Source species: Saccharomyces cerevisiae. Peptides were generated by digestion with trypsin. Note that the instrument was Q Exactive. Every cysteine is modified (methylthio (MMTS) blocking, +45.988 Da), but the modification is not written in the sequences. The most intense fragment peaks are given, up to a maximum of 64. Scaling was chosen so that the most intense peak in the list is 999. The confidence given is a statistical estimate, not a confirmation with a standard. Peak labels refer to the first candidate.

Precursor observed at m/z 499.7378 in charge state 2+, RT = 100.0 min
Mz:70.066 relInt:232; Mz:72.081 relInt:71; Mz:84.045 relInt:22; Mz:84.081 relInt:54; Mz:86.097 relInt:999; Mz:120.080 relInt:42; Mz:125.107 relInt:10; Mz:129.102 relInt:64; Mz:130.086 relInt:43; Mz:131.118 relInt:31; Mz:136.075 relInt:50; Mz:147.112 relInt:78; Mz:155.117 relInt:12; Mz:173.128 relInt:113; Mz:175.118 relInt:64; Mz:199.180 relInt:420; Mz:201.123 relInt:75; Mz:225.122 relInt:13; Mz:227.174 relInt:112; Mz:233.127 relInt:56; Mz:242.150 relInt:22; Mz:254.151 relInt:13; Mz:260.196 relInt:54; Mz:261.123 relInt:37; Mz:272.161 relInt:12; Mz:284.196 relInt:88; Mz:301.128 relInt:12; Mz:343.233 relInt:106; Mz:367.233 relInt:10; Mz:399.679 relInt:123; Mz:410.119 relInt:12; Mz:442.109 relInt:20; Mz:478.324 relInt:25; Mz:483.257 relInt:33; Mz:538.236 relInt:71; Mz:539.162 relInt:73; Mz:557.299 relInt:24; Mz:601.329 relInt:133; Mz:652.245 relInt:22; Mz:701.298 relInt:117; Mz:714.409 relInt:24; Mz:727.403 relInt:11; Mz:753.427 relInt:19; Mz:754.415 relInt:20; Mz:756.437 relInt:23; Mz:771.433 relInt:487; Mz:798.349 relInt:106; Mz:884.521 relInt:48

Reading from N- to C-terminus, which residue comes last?
Lysine, written K.

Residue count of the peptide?
Length: 8 residues.

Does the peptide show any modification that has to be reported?
Nope.

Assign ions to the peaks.
mz,ion
147.11,y1+ +K
260.20,y2+ +L
538.24,y4+ +CE
701.30,y5+ +Y
798.35,y6+ +P
399.68,y6++
201.12,b2+ +LS
129.10,y1-H2O+
130.09,y1-NH3+
173.13,a2+
233.13,int. PY-CO
261.12,int. PY
410.12,int. PYC
442.11,int. YCE
539.16,int. PYCE
652.25,int. PYCEL
70.07,immonium P
84.05,immonium E-H2O
84.08,immonium K-NH3
86.10,immonium L/I
136.08,immonium Y

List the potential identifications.
LSPYCELK
Probability correct: 99%

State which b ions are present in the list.
b2.

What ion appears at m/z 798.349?
Ion y6+ is the peak at m/z 798.349: the last 6 residues (PYCELK), charge 1+.

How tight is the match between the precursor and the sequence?
Calculation gives m/z 499.7379, hence an error of -0.2 ppm.

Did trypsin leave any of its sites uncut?
No missed sites.